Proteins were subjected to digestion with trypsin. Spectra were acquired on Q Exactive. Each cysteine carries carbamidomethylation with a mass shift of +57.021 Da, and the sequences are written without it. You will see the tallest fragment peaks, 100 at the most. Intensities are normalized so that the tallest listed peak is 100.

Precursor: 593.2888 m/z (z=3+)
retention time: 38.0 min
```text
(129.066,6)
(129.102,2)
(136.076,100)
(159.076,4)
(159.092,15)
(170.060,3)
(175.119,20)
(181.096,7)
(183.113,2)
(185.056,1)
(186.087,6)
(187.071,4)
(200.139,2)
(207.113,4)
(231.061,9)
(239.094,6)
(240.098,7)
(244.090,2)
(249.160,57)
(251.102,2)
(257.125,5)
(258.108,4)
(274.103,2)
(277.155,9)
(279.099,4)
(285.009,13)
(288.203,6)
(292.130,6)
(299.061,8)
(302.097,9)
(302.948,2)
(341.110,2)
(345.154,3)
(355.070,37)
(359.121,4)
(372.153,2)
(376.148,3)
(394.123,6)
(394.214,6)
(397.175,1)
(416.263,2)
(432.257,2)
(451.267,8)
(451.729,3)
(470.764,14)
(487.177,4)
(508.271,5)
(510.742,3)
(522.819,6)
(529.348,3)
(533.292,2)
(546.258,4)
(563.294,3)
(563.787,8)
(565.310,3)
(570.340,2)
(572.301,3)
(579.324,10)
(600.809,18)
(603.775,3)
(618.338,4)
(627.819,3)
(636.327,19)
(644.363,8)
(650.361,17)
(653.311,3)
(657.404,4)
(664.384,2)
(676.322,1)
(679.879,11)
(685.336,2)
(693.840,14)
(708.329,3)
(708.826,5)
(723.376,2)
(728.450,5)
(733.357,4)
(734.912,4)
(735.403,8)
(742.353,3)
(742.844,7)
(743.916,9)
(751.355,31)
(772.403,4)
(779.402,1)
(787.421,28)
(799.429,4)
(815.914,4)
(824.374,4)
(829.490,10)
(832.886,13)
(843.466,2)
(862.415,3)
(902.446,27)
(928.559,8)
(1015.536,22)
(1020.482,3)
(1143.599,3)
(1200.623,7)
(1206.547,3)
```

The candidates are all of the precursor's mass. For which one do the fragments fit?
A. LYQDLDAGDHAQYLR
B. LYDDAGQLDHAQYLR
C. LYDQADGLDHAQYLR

Answer: B, LYDDAGQLDHAQYLR.

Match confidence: 0.99
Ions assigned: y1 at 175.119, y2 at 288.203, y3 at 451.267, y4 at 579.324, y5 at 650.361, y6 at 787.421, y6++ at 394.214, y7 at 902.446, y7++ at 451.729, y8 at 1015.536, y8++ at 508.271, y9 at 1143.599, y9++ at 572.301, y10 at 1200.623, y10++ at 600.809, y11++ at 636.327, y12++ at 693.840, y13++ at 751.355, y14++ at 832.886, b2 at 277.155, y9-H2O++ at 563.294, y9-NH3++ at 563.787, y11-NH3++ at 627.819, y12-NH3++ at 685.336, y13-H2O++ at 742.353, y13-NH3++ at 742.844, y14-NH3++ at 824.374, a2 at 249.160, int. AG at 129.066, int. DA-CO at 159.076, int. GQ at 186.087, int. DA at 187.071, int. DD at 231.061, int. DAG at 244.090, int. YD-CO at 251.102, int. AGQ at 257.125, int. YD at 279.099, int. QY at 292.130, int. DDA at 302.097, int. DDAG at 359.121, int. DAGQ at 372.153, int. YDD at 394.123, immonium Y at 136.076